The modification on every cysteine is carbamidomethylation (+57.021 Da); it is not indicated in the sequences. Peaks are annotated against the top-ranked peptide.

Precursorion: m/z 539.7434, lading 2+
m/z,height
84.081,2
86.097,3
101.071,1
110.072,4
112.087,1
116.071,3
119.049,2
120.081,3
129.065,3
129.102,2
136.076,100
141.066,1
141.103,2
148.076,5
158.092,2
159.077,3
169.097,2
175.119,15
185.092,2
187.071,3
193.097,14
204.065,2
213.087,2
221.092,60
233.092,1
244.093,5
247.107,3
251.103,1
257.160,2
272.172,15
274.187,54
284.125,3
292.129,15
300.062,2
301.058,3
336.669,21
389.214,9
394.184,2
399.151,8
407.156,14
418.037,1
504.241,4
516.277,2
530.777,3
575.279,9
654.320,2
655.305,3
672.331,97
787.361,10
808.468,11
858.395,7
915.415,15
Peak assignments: 175.119: y(1), 274.187: y(2), 389.214: y(3), 504.241: y(4), 575.279: y(5), 672.331: y(6), 336.669: y(6) 2+, 787.361: y(7), 394.184: y(7) 2+, 858.395: y(8), 915.415: y(9), 221.092: b(2), 292.129: b(3), 407.156: b(4), 158.092: y(1)-NH3, 257.160: y(2)-NH3, 654.320: y(6)-H2O, 655.305: y(6)-NH3, 193.097: a(2), 101.071: int GA-CO, 129.065: int GA, 141.103: int PA-CO, 159.077: int AD-CO, 169.097: int PA, 185.092: int DP-CO, 187.071: int AD, 213.087: int DP, 244.093: int GAD, 284.125: int ADP, 399.151: int DPAD, 112.087: immonium R-NH3, 136.076: immonium Y
Ranked matches:
1. YGADPADDVR, probability 99%
Mods: none; Chemical formula: C45H67N13O18; Mass error: -0.4 ppm; Explained intensity: 87%; Bonds covered: 9 of 9; Neutral mass: 1077.472 Da; Order not shown by the fragments: none

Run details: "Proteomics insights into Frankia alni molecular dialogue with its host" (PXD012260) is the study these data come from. Biological source: Frankia alni ACN14a. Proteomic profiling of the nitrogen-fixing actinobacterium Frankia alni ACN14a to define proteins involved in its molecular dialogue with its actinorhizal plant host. Conditions of this sample: strain: ACN14a. The protease here was trypsin. These spectra were measured on Q Exactive.